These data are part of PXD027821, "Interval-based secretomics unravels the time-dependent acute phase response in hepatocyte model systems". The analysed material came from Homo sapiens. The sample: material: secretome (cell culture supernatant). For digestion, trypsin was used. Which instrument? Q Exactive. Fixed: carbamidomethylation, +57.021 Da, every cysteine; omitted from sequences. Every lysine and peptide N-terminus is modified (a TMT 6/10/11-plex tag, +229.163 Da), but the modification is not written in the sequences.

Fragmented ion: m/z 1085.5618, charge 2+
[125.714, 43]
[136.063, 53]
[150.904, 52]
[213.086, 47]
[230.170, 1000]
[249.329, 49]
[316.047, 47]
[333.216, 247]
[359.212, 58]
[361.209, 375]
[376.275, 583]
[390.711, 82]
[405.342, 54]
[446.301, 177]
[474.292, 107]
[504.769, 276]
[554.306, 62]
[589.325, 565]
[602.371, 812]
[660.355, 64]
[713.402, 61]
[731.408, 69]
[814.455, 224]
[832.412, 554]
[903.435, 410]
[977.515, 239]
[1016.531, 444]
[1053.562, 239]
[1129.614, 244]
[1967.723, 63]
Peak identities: cleaved tag = 230.170, a1 = 333.216, b1 = 361.209, y1 = 376.275, a2 = 446.301, b2 = 474.292, b3 = 589.325, y3 = 602.371, b4 = 660.355, y4-H2O = 713.402, y4 = 731.408, y5-CH4SO = 814.455, b6 = 832.412, b7 = 903.435, y6-CH4SO = 977.515, b8 = 1016.531, precursor-CH4SO 2+ = 1053.562, b9 = 1129.614
Leading candidate: MIDAGDALIYM[Oxidation]EPEK (high, 99%)
Bonds covered: 11 of 14
Protein's organism: Homo sapiens
Precursor neutral mass: 2169.109 Da
Residues whose order the peaks leave open: G5-D6, Y10-M11, P13-E14